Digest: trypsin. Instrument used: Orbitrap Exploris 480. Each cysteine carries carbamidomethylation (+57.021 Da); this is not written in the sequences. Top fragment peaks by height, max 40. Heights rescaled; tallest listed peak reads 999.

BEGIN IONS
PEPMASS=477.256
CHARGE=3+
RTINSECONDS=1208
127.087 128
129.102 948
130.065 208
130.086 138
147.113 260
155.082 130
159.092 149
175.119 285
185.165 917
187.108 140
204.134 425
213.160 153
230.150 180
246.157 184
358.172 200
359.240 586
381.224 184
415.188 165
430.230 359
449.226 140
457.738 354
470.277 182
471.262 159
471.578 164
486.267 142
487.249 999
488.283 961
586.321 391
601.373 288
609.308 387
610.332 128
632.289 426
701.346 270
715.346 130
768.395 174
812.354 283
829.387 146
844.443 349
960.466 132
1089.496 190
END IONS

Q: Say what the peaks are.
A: y1+ at 147.113, y2+ at 204.134, y4+ at 430.230, y5+ at 487.249, y6+ at 586.321, y7+ at 701.346, y10+ at 960.466, y12++ at 609.308, b2+ at 213.160, b8+ at 844.443, y1-H2O+ at 129.102, y1-NH3+ at 130.086, y2-NH3+ at 187.108, a2+ at 185.165, prec-NH3+++ at 471.578, int. GP-CO at 127.087, int. GP at 155.082

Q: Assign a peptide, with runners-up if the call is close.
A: VIKEGTTDVGPQ(+0.98)GK - high, 98%

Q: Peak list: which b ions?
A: b2 and b8.

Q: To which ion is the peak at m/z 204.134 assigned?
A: Peak m/z 204.134 -> y2+: the last 2 residues (GK), charge 1+.